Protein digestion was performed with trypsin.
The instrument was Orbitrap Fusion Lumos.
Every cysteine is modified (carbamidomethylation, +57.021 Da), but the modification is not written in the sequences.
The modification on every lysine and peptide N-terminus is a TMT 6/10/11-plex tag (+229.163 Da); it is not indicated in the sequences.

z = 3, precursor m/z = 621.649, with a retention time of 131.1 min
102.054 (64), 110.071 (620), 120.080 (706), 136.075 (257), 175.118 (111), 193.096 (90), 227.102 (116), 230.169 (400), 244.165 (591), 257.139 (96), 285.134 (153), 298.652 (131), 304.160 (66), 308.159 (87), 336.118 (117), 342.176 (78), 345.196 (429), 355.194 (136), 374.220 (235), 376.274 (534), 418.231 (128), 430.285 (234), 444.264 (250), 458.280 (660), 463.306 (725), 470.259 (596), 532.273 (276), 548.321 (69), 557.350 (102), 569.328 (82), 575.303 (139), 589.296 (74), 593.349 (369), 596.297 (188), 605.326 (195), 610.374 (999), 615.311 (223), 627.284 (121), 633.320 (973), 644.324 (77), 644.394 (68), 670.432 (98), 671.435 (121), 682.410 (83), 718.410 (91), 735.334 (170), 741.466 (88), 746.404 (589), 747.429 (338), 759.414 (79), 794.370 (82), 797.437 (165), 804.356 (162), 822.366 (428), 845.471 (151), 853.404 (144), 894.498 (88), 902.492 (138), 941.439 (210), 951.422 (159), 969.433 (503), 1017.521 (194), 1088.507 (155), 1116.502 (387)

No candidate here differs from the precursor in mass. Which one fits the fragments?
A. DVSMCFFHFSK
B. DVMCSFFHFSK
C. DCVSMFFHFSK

Candidate B: DVMCSFFHFSK. Count of matched b and y ions: 12 for A, 14 for B and 11 for C.

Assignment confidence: 99%
Labelled peaks:
y1 376.27
y2 463.31
y3 610.37
y4 747.43
y4 2+ 374.22
y5 894.50
b1 345.20
b2 444.26
b3 575.30
b4 735.33
b5 822.37
b6 969.43
b7 1116.50
b8 2+ 627.28
y3-NH3 593.35
b5-H2O 804.36
b6-H2O 951.42
a5 794.37
a6 941.44
a7 1088.51
internal FH-CO 257.14
internal FH 285.13
H immonium 110.07
F immonium 120.08
whole tag 230.17